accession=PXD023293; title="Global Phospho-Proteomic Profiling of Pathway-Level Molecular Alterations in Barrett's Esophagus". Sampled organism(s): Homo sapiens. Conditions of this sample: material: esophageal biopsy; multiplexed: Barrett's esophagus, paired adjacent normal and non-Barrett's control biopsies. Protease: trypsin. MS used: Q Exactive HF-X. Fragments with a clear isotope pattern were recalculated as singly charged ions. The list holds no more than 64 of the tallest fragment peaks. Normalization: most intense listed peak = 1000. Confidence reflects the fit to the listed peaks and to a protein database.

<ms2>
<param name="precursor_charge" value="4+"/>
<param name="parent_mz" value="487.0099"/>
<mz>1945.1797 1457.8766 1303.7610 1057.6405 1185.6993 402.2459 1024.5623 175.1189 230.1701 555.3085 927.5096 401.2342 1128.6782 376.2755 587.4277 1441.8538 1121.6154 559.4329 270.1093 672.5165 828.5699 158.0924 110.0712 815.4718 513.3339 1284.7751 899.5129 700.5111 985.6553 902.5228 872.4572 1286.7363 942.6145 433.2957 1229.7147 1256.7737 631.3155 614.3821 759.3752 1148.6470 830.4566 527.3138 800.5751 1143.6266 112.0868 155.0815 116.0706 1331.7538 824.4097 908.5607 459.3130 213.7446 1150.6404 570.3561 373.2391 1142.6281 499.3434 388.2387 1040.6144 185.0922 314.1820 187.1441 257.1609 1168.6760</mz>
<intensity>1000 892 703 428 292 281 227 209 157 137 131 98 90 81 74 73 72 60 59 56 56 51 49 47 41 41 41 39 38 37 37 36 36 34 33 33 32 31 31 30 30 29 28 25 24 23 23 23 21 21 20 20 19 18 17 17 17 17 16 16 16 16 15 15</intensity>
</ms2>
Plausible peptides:
1. [+229.1629]-GGGPGPGDPPPSETHK[+229.1629] (90%)
Modifications: a TMT 6/10/11-plex tag on the N-terminus and a TMT 6/10/11-plex tag on K16
Calculated monoisotopic mass: 1944.0107 Da
Source protein: Ras-related protein R-Ras (RRAS, P10301)
Residues: 16-31
Organism: Homo sapiens
Stretches of unproven order: G1-G3, P4-G5, P6-D8, S12-E13
Peak assignments:
mz,ion
1024.5623,y7
230.1701,whole tag
555.3085,b5
927.5096,y6
401.2342,b3
376.2755,y1
1121.6154,y8
110.0712,imm H
513.3339,y2
614.3821,y3
830.4566,y5
527.3138,a5
824.4097,b8
373.2391,a3